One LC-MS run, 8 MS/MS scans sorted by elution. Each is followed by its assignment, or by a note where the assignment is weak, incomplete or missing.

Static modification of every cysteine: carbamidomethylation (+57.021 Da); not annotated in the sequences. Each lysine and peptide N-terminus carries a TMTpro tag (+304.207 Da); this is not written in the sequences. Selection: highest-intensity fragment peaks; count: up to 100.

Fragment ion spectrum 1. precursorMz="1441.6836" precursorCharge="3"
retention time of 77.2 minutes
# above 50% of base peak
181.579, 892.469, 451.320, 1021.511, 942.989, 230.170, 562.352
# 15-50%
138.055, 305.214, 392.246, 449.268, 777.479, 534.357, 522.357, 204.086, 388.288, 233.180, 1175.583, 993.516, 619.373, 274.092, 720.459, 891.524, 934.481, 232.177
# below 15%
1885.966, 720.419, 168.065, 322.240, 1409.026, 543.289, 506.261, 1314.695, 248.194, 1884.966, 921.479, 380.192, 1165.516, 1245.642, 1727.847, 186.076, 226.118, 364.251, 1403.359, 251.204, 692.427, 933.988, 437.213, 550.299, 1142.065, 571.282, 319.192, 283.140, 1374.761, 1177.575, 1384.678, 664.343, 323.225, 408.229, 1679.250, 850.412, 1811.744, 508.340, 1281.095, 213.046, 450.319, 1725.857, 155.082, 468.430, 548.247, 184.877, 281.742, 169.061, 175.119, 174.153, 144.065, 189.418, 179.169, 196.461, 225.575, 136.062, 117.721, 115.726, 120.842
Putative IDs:
  SGIGTGDEPGPQGLNGEAGPEDPSRETPS[+79.9663]QENGPTAK selected as M+1 | uncertain
  SGIGTGDEPGPQGLNGEAGPEDPSRET[+79.9663]PSQENGPTAK selected as M+1 | outside chance
  SGIGTGDEPGPQGLNGEAGPEDPS[+79.9663]RETPSQENGPTAK selected as M+1 | outside chance
Organism: Mus musculus
Annotation under the best match:
155.08,PG internal
226.12,PQ internal
283.14,GPQ internal
305.21,intact tag
364.25,a1
380.19,PGPQ internal
392.25,b1
437.21,PGPQG internal
449.27,b2
451.32,y1
522.36,y2
534.36,a3
550.30,PGPQGL internal
562.35,b3
571.28,PSRET internal
619.37,b4
692.43,a5
720.42,b5
720.46,y4
777.48,y5
891.52,y6
892.47,b7
942.99,y15-H3PO4++
993.52,a8
1021.51,b8
1142.07,y19-H3PO4++
1175.58,b10
1177.58,y20-H3PO4++
1314.70,y10-H3PO4
1884.97,y15-H3PO4
1885.97,y15-H3PO4 isotope

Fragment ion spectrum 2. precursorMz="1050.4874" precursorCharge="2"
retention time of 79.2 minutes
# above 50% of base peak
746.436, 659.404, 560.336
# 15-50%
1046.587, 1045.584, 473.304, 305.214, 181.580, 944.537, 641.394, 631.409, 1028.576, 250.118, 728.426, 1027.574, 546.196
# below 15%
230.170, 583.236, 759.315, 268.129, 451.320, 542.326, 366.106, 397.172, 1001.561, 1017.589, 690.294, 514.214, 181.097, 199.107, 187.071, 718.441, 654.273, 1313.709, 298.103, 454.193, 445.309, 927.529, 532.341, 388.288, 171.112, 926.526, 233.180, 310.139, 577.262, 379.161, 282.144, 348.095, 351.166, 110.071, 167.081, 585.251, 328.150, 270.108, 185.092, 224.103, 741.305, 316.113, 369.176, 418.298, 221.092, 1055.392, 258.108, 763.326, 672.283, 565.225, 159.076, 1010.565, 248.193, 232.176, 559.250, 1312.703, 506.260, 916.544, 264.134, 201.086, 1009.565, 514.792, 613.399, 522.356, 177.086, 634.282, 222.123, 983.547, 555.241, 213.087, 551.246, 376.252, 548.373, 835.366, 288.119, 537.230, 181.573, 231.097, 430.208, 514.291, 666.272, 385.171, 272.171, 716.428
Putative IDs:
  PASVSPTTPTS[+79.9663]PTEGEAS | probable
Backbone bonds with an ion: 8 of 17 | Organism: Mus musculus | Order not shown by the fragments: P1-A2, P6-T7, P9-S11, P12-E16, A17-S18
Annotation:
159.08,y2-H2O
167.08,SP-H2O internal
171.11,PT-CO internal
177.09,y2
181.10,PT-H2O internal
185.09,SP internal
187.07,EG internal
199.11,PT internal
201.09,EA internal
213.09,TE-H2O internal
231.10,TE internal
258.11,GEA internal
288.12,y3-H2O
298.10,EGE-H2O internal
305.21,intact tag
310.14,PTE-H2O internal
316.11,EGE internal
328.15,PTE internal
348.10,PTS[+79.9663]-H2O internal
366.11,PTS[+79.9663] internal
385.17,PTEG internal
445.31,a2
473.30,b2
514.21,PTEGE internal
532.34,a3
542.33,b3-H2O
560.34,b3
585.25,PTEGEA internal
631.41,a4
641.39,b4-H2O
659.40,b4
672.28,y7-H2O
690.29,y7
718.44,a5
728.43,b5-H2O
746.44,b5
759.32,y8-H3PO4
916.54,a7
926.53,b7-H2O
927.53,b7-H2O isotope
944.54,b7
1017.59,a8
1027.57,b8-H2O
1028.58,b8-H2O isotope
1045.58,b8
1046.59,b8 isotope
1055.39,y10
1312.70,b11-H3PO4

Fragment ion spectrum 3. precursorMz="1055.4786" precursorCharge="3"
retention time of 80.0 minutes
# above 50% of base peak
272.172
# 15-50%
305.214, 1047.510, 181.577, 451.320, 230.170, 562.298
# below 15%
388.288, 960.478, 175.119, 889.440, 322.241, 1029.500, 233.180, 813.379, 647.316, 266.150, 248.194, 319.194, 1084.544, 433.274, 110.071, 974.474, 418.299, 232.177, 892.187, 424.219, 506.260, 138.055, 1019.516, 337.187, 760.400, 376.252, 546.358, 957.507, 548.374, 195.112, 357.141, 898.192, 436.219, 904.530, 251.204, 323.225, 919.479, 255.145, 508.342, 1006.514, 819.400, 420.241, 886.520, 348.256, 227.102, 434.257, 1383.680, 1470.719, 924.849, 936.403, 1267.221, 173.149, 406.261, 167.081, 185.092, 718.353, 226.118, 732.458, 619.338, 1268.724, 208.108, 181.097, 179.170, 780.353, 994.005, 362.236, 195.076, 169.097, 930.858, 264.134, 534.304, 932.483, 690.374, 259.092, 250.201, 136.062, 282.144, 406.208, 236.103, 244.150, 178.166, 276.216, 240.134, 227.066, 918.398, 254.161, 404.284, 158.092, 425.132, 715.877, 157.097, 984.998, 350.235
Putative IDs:
  PCPTEASPPAASPSGDSS[+79.9663]PPATAPYDPR | uncertain
  PCPTEASPPAASPSGDS[+79.9663]SPPATAPYDPR | outside chance
  PCPTEASPPAASPS[+79.9663]GDSSPPATAPYDPR | outside chance
Organism: Mus musculus
Annotation under the best match:
158.09,y1-NH3
175.12,y1
240.13,PAA internal
254.16,y2-H2O
255.15,y2-NH3
264.13,SPP-H2O internal
266.15,PPA internal
272.17,y2
282.14,SPP internal
305.21,intact tag
337.19,PPAA internal
357.14,PSGD internal
424.22,PPAAS internal
534.30,a2
562.30,b2
647.32,y5
718.35,y6
760.40,b4
819.40,y7
889.44,b5
932.48,a6
960.48,b6
1019.52,a7
1029.50,b7-H2O
1047.51,b7
1084.54,y10
1383.68,b11
1470.72,b12

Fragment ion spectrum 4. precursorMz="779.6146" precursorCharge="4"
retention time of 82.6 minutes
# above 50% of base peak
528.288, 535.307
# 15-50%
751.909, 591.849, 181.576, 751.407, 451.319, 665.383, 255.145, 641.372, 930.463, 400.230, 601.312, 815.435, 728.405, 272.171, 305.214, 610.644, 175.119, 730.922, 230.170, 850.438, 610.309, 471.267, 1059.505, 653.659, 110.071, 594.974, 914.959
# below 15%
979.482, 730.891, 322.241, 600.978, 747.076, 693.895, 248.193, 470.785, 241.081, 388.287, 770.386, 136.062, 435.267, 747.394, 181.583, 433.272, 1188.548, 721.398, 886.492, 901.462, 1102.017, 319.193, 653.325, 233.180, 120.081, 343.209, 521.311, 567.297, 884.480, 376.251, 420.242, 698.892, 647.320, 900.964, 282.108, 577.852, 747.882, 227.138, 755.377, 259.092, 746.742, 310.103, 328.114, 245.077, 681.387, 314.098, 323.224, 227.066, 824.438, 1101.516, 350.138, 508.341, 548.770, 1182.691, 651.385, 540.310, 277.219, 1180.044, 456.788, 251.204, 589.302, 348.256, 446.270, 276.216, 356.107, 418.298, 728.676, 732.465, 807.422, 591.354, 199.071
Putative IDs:
  RALSHAELFGDES[+79.9663]EEEDSSLGAGAPR selected as M+1 | secure
Backbone bonds with an ion: 21 of 25 | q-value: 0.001 | Organism: Mus musculus | Order not shown by the fragments: R1-L3, E12-E14
Annotation:
110.07,imm(H)
120.08,imm(F)
175.12,y1
227.07,DE-H2O internal
241.08,EE-H2O internal
245.08,DE internal
255.15,y2-NH3
259.09,EE internal
272.17,y2
305.21,intact tag
323.22,b3++
343.21,y3
400.23,y4
435.27,b5++
470.79,b6++
471.27,y5
528.29,y6
535.31,b7++
591.85,b8++
641.37,y7
665.38,b9++
693.90,b10++
728.41,y8
732.47,b4
751.41,b11++
751.91,b11++ isotope
807.42,b12-NH3++
815.44,y9
850.44,b13-H3PO4++
914.96,b14-H3PO4++
930.46,y10
979.48,b15-H3PO4++
1059.51,y11
1101.52,b17-H3PO4++
1102.02,b17-H3PO4++ isotope
1182.69,b8
1188.55,y12

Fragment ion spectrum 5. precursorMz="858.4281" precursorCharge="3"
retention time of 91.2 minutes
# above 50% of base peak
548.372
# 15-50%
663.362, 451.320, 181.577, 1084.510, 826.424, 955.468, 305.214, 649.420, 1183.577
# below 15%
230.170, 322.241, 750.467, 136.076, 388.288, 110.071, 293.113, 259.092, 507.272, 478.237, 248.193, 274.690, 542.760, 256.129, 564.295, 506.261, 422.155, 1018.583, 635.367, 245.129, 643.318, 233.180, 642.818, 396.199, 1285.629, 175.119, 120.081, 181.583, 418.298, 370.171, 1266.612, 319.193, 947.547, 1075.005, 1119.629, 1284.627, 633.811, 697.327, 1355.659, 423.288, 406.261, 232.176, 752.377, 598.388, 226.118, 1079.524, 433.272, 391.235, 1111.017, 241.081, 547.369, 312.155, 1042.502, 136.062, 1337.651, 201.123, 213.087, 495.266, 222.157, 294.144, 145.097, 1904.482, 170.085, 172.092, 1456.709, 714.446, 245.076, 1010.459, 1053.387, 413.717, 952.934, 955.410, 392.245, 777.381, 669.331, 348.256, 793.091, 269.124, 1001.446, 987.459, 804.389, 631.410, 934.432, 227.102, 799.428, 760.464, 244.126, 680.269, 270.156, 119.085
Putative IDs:
  SDGVYEEVTATAS[+79.9663]QTTPK selected as M+1 | secure
Backbone bonds with an ion: 15 of 17 | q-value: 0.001 | Organism: Mus musculus | Order not shown by the fragments: A12-Q14
Annotation:
136.08,imm(Y)
201.12,VT internal
241.08,EE-H2O internal
259.09,EE internal
274.69,y2++
293.11,YE internal
305.21,intact tag
392.25,b1
422.16,YEE internal
451.32,y1
507.27,b2
548.37,y2
564.30,b3
631.41,y3-H2O
635.37,a4
649.42,y3
663.36,b4
750.47,y4
826.42,b5
947.55,y6-H3PO4
955.47,b6
1018.58,y7-H3PO4
1084.51,b7
1119.63,y8-H3PO4
1183.58,b8
1266.61,b9-H2O
1284.63,b9
1285.63,b9 isotope
1337.65,b10-H2O
1355.66,b10
1456.71,b11

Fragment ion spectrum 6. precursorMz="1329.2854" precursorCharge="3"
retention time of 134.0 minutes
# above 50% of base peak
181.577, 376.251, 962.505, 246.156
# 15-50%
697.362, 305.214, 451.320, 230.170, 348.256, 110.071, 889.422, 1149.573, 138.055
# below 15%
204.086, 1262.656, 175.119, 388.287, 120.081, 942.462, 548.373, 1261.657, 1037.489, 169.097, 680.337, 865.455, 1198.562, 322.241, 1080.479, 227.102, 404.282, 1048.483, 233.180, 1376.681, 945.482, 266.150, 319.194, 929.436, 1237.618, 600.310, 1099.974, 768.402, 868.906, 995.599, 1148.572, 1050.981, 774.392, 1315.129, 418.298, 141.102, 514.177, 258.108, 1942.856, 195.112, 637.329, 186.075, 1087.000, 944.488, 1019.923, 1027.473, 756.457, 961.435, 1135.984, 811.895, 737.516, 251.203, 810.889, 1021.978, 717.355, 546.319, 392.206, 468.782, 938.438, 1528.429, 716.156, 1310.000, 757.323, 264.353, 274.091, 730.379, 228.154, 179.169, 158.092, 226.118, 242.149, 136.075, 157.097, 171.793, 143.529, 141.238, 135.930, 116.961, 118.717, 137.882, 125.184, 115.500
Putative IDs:
  APEGDDFLSLHADS[+79.9663]DGEGALQVDLGEPPAPPAADAR selected as M+1 | uncertain
  APEGDDFLS[+79.9663]LHADSDGEGALQVDLGEPPAPPAADAR selected as M+1 | outside chance
Organism: Mus musculus
Annotation under the best match:
110.07,imm(H)
120.08,imm(F)
158.09,y1-NH3
175.12,y1
242.15,GAL internal
246.16,y2
258.11,EGA internal
266.15,PPA internal
305.21,intact tag
348.26,a1
376.25,b1
514.18,PEGDD internal
600.31,y6
680.34,y7-NH3
697.36,y7
768.40,y8
774.39,b5
865.46,y9
889.42,b6
944.49,y10-H2O
945.48,y10-NH3
962.51,y10
1148.57,y12
1149.57,b8
1261.66,y13
1262.66,y13 isotope
1376.68,y14

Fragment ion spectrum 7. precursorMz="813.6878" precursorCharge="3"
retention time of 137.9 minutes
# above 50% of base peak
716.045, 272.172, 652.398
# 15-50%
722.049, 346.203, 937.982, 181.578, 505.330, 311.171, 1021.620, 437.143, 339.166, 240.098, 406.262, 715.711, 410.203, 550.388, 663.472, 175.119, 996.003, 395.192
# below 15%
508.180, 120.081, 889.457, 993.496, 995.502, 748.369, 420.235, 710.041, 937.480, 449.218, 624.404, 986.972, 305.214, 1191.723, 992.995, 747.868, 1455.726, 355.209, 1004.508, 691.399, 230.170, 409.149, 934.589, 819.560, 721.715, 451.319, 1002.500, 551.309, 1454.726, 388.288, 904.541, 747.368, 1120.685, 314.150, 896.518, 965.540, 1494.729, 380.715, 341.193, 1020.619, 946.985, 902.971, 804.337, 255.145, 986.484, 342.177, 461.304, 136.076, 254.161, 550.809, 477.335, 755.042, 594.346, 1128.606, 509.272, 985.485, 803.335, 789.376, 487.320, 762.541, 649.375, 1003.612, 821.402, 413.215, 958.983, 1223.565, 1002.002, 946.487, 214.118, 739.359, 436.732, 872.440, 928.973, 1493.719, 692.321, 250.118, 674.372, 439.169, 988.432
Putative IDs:
  TVFPFS[+79.9663]YQES[+79.9663]PPRS[+79.9663]PR | favoured
  TVFPFSY[+79.9663]QES[+79.9663]PPRS[+79.9663]PR | outside chance
Organism: Mus musculus
Annotation under the best match:
120.08,imm(F)
136.08,imm(Y)
175.12,y1
254.16,y2-H2O
255.15,y2-NH3
272.17,y2
305.21,intact tag
341.19,y3-H3PO4
346.20,y6-H3PO4++
395.19,y6++
406.26,b1
439.17,y3
477.34,a2
487.32,b2-H2O
505.33,b2
594.35,y5-H3PO4
624.40,a3
652.40,b3
691.40,y6-H3PO4
692.32,y5
789.38,y6
896.52,b5
965.54,b6-H3PO4
1128.61,b7-H3PO4

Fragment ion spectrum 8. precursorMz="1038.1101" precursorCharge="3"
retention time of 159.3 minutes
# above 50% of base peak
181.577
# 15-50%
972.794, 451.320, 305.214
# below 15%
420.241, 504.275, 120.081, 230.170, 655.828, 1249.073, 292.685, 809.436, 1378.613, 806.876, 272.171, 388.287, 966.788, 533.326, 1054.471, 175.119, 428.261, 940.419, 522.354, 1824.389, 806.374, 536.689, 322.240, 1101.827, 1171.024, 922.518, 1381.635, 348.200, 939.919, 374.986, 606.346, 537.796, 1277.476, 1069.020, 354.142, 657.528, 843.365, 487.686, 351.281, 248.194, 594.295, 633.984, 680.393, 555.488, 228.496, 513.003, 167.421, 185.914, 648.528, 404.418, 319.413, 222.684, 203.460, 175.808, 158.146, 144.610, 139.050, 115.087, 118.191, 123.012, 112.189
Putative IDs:
  DLFELDS[+79.9663]S[+79.9663]EGEDSTDFFERGVPR selected as M+1 | secure
Backbone bonds with an ion: 12 of 22 | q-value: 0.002 | Organism: Mus musculus | Order not shown by the fragments: D6-E9, G10-D12, S13-D15, F16-E18, G20-V21
Annotation:
120.08,imm(F)
175.12,y1
272.17,y2
292.69,y5++
305.21,intact tag
348.20,y6-H2O++
420.24,b1
428.26,y4
504.28,y8++
533.33,b2
655.83,y11++
680.39,b3
806.37,y14++
806.88,y14++ isotope
809.44,b4
922.52,b5

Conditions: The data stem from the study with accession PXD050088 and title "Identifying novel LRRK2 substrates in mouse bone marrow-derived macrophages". The origin of the sample is Mus musculus. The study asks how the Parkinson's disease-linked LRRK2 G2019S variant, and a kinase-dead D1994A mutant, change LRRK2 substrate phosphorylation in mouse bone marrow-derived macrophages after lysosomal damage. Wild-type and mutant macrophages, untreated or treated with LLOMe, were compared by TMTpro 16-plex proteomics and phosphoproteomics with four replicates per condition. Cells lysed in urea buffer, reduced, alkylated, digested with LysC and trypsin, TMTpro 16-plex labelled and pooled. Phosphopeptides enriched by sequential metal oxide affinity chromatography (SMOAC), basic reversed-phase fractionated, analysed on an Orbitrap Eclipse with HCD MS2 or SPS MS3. Sample conditions: material: bone marrow-derived macrophages. The digesting enzyme was trypsin. The instrument was Orbitrap Eclipse, and the fragmentation method was HCD.